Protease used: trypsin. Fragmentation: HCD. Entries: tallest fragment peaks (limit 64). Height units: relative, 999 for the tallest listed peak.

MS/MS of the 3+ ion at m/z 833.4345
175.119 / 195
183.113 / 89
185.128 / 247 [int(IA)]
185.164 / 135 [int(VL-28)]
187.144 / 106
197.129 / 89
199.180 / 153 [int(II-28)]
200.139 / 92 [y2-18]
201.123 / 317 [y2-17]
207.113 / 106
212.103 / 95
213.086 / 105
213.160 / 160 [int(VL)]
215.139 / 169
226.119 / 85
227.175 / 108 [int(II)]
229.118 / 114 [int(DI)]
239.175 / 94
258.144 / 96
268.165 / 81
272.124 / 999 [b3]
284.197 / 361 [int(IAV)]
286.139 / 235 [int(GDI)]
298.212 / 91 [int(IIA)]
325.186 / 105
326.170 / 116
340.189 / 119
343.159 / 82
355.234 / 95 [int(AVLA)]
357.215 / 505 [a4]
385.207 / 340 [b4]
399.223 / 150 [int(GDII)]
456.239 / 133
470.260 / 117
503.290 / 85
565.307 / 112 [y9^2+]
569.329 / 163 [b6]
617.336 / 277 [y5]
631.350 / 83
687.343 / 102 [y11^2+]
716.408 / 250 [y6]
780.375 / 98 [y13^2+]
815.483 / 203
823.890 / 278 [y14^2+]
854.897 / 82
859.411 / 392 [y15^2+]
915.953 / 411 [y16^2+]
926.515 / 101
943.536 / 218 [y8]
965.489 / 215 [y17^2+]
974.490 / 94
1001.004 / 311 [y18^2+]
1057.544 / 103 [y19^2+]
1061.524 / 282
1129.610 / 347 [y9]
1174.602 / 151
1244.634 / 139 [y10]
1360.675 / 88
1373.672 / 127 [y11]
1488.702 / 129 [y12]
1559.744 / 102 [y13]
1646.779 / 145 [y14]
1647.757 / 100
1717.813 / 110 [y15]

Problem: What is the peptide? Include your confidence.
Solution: VGDIIAVLASADEDWQVVRENAK - 99%